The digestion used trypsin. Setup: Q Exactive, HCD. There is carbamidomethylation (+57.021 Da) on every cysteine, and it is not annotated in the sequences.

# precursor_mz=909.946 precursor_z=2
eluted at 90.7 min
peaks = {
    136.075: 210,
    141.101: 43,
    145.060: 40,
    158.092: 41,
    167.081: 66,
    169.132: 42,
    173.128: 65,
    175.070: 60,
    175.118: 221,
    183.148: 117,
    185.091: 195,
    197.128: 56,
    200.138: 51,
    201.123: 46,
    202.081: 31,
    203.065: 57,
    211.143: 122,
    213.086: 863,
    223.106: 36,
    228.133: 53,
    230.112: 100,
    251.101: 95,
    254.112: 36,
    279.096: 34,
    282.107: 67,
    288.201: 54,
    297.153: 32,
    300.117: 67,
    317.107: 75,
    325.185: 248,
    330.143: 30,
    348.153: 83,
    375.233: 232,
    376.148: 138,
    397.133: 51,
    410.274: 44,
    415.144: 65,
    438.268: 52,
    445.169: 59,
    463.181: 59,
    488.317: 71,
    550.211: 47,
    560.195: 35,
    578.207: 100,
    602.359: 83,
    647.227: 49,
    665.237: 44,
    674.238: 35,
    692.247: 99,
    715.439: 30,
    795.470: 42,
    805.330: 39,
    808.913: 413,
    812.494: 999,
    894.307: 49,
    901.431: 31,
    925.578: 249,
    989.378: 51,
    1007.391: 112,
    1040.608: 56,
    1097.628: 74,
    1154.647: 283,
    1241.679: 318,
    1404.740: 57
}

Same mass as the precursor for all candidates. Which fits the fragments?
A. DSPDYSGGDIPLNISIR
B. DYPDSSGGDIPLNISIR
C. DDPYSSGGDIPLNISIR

DSPDYSGGDIPLNISIR (A). b and y ions matched: 21 for A, 18 for B and 16 for C.

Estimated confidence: 99%
Peaks accounted for: 175.118 y1, 288.201 y2, 375.233 y3, 488.317 y4, 602.359 y5, 715.439 y6, 812.494 y7, 925.578 y8, 1040.608 y9, 1097.628 y10, 1154.647 y11, 1241.679 y12, 1404.740 y13, 808.913 y15^2, 203.065 b2, 300.117 b3, 415.144 b4, 578.207 b5, 665.237 b6, 894.307 b9, 1007.391 b10, 158.092 y1-17, 795.470 y7-17, 282.107 b3-18, 397.133 b4-18, 560.195 b5-18, 647.227 b6-18, 989.378 b10-18, 175.070 a2, 550.211 a5, 901.431 parent-17^2, 145.060 SG internal, 167.081 SP-18 internal, 173.128 IS-28 internal, 183.148 IP-28 internal, 185.091 SP internal, 200.138 LN-28 internal, 201.123 IS internal, 202.081 SGG internal, 211.143 IP internal, 213.086 PD internal, 223.106 YS-28 internal, 228.133 LN internal, 251.101 YS internal, 279.096 DY internal, 317.107 SGGD internal, 325.185 PLN internal, 376.148 PDY internal, 438.268 IPLN internal, 463.181 SPDY internal, 136.075 immonium Y